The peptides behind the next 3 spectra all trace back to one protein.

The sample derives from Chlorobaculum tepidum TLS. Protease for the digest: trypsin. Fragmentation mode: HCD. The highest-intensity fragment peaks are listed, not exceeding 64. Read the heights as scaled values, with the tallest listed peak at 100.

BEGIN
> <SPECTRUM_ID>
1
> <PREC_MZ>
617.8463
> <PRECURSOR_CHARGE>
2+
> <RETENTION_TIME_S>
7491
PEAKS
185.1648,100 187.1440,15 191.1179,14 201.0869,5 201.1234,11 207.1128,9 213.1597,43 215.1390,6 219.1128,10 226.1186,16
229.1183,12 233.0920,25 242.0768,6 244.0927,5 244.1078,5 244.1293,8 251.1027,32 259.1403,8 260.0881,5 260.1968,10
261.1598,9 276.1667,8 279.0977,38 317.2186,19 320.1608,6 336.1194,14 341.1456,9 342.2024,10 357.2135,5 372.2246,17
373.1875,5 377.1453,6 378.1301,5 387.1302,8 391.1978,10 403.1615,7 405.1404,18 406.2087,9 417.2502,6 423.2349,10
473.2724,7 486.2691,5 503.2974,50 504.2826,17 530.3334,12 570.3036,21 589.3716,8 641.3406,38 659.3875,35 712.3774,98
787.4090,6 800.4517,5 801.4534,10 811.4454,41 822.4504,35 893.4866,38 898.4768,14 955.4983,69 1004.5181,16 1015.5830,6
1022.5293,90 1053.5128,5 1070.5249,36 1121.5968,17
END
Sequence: IVEAYGVWGLK [99%]
Peak assignments:
a_2 185.1648
b_2 213.1597
y_2 260.1968
y_3 317.2186
int(YGV) 320.1608
b_3 342.2024
int(AYGV) 391.1978
y_4-NH3 486.2691
y_4 503.2974
y_6 659.3875
y_7 822.4504
y_8 893.4866
y_9-H2O 1004.5181
y_9 1022.5293
y_10 1121.5968
Probably mixed in: YDGSVAAFFTR (2+, m/z 617.30): y_2 276.1667, b_2 279.0977, b_3 336.1194, y_3 423.2349, y_4 570.3036, y_5 641.3406, y_6 712.3774, y_7 811.4454, y_8 898.4768, y_9 955.4983, y_10 1070.5249

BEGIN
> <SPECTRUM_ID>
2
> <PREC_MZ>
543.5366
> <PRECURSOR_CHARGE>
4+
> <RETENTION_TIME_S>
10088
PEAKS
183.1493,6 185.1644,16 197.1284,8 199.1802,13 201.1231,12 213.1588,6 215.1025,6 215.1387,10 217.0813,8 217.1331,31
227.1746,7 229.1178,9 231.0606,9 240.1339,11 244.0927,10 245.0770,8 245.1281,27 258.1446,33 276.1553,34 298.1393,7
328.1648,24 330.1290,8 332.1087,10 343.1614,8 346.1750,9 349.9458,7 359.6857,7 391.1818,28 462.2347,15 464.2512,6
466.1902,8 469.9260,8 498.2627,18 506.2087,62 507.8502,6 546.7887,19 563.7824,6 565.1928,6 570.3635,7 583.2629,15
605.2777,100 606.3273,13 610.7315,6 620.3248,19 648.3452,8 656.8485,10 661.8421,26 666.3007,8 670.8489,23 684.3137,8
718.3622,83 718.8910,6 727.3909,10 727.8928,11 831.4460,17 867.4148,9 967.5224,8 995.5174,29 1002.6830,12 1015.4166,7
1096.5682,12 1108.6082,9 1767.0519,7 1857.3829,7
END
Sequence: KFADKYELPFTLLVDDEK [99%]
Peak assignments:
int(LV-CO) 185.1644
int(TL-H2O) 197.1284
int(LL-CO) 199.1802
int(LV) 213.1588
int(VD) 215.1025
int(TL) 215.1387
int(DE-CO) 217.0813
int(PF-CO) 217.1331
int(LL) 227.1746
int(DD) 231.0606
int(DE) 245.0770
int(PF) 245.1281
y_2-H2O 258.1446
y_2 276.1553
int(PFT-H2O) 328.1648
int(VDD) 330.1290
int(PFT) 346.1750
y_6^2 359.6857
y_3 391.1818
b_4 462.2347
b_8^2 498.2627
y_4 506.2087
b_9^2 546.7887
y_5 605.2777
b_10^2 620.3248
b_11-H2O^2 661.8421
b_11^2 670.8489
y_6 718.3622
b_12^2 727.3909
b_12^2+i 727.8928
y_7 831.4460
a_8 967.5224
b_8 995.5174

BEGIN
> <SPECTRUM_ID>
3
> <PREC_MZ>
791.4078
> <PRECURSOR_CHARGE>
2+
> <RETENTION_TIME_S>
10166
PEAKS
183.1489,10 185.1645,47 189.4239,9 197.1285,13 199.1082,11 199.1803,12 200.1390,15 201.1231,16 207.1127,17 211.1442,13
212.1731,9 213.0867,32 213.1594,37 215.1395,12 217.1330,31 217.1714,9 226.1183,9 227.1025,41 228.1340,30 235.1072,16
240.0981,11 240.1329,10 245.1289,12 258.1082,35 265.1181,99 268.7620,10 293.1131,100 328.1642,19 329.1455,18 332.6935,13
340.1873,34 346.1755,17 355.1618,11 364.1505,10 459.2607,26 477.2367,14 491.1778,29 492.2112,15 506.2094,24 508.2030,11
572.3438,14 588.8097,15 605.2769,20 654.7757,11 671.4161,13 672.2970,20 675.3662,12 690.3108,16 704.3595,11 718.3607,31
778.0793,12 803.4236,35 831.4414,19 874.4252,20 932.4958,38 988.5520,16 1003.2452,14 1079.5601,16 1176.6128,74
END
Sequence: YELPFTLLVDDEK [99%]
Peak assignments:
a_2 265.1181
b_2 293.1131
int(PFT-H2O) 328.1642
int(ELP) 340.1873
int(PFT) 346.1755
int(LPFT) 459.2607
y_4 506.2094
int(PFTLL) 572.3438
y_10^2 588.8097
y_5 605.2769
int(PFTLLV) 671.4161
y_6 718.3607
y_7 831.4414
y_8 932.4958
y_9 1079.5601
y_10 1176.6128

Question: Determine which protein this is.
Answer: thioredoxin-dependent peroxiredoxin (bcp-1, Q8KEM5).

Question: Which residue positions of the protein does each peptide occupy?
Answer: KFADKYELPFTLLVDDEK (80-97), YELPFTLLVDDEK (85-97), IVEAYGVWGLK (99-109).

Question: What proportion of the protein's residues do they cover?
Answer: The covered part amounts to 29 of 156 residues (19%).